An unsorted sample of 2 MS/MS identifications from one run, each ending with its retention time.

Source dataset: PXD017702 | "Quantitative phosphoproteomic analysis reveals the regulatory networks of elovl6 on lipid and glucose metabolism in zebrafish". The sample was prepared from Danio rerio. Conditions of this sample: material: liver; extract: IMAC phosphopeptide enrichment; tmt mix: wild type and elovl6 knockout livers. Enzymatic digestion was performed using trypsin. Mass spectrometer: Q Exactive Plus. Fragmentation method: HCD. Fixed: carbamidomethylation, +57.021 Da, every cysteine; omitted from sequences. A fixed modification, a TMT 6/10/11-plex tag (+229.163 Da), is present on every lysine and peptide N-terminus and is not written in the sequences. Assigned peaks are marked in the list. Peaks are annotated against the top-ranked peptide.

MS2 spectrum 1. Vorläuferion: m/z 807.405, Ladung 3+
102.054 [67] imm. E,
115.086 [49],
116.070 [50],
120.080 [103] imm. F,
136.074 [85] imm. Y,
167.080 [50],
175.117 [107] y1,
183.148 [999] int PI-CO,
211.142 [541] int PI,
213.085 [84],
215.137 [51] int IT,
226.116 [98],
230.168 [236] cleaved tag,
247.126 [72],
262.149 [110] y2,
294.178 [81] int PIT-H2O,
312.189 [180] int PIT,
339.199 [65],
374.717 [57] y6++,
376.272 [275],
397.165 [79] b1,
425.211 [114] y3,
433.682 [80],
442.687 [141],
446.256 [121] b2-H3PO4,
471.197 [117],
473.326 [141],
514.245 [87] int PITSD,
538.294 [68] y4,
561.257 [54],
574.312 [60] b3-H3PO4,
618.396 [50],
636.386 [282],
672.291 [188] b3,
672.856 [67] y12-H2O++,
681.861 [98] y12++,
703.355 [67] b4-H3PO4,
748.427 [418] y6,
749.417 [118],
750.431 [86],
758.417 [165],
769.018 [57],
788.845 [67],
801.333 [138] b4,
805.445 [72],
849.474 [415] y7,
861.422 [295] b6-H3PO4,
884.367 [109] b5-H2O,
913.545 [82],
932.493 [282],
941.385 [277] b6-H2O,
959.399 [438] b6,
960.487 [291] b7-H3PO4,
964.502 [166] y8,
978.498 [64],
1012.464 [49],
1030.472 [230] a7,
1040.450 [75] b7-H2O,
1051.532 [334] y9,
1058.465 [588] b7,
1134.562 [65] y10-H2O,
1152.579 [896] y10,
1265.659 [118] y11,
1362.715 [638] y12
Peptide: S[Phospho]FQETGVPITSDTPLLYSR
Conf.: very high
RT (min): 47.7

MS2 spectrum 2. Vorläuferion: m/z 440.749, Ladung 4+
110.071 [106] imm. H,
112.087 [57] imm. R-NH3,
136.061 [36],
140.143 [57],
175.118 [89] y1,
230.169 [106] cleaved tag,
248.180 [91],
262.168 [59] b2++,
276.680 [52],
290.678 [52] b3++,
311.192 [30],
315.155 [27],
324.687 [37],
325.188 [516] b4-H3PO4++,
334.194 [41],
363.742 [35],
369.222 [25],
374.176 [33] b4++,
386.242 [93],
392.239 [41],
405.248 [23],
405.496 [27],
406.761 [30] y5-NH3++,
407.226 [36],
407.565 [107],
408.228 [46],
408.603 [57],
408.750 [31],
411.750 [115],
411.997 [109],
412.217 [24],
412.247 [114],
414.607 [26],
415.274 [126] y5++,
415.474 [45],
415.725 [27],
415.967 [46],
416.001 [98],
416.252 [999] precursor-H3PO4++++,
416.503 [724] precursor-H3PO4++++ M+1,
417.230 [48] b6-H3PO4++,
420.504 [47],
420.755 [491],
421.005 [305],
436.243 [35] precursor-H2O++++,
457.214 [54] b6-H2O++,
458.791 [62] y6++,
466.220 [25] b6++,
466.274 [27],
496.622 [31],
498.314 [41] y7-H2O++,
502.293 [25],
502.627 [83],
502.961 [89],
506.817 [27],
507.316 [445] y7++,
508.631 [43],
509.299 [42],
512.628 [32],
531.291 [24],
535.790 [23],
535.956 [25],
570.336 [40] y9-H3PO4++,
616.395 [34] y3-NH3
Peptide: HRGS[Phospho]PSPVTKR
Conf.: very high
RT (min): 11.1